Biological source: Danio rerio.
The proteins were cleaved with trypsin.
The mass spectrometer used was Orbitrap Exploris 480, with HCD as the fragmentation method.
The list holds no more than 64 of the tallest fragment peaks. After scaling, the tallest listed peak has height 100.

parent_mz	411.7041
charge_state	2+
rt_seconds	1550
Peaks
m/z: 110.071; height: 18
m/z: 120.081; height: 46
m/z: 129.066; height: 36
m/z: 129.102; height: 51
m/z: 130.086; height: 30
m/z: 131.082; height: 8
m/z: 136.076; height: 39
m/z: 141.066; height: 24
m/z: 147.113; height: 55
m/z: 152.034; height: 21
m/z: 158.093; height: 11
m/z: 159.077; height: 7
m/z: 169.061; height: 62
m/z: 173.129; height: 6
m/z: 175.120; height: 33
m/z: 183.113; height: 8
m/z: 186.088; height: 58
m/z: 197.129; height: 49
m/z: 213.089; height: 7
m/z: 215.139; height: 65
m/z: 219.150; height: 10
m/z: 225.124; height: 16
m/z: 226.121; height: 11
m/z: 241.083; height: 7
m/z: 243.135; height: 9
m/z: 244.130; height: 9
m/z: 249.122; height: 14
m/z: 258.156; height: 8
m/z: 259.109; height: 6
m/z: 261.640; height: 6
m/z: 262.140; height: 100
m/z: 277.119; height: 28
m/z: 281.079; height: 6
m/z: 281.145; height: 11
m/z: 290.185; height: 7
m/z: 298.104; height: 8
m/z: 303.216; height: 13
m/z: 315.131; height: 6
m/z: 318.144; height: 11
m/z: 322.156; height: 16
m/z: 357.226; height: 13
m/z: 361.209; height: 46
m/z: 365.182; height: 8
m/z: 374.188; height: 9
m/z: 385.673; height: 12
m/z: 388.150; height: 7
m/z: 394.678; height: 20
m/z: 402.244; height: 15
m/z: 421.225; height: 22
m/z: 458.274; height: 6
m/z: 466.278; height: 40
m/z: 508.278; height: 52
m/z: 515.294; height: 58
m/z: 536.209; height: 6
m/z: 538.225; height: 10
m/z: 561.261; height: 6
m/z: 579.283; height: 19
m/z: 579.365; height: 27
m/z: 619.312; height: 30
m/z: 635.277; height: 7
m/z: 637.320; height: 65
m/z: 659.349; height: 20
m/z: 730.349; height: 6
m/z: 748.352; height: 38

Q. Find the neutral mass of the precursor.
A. 821.394 Da, found by subtracting 1.00728 from the m/z and multiplying the difference by 2.

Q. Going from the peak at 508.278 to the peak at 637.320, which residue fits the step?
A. The spacing comes out at 129.042. That corresponds to glutamate (E), residue mass 129.043.

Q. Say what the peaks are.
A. y1+ (147.113) | y2+ (262.140) | y3+ (361.209) | y4+ (508.278) | y5+ (637.320) | b2+ (186.088) | b3+ (315.131) | y1-H2O+ (129.102) | y1-NH3+ (130.086) | y2-H2O+ (244.130) | y5-H2O+ (619.312) | y6-NH3+ (748.352) | y6-H2O++ (374.188) | b2-NH3+ (169.061) | b3-NH3+ (298.104) | a2+ (158.093) | internal EF-CO (249.122) | internal EF-H2O (259.109) | internal EF (277.119) | imm(F) (120.081)

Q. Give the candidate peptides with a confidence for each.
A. GQEFVDK, 99%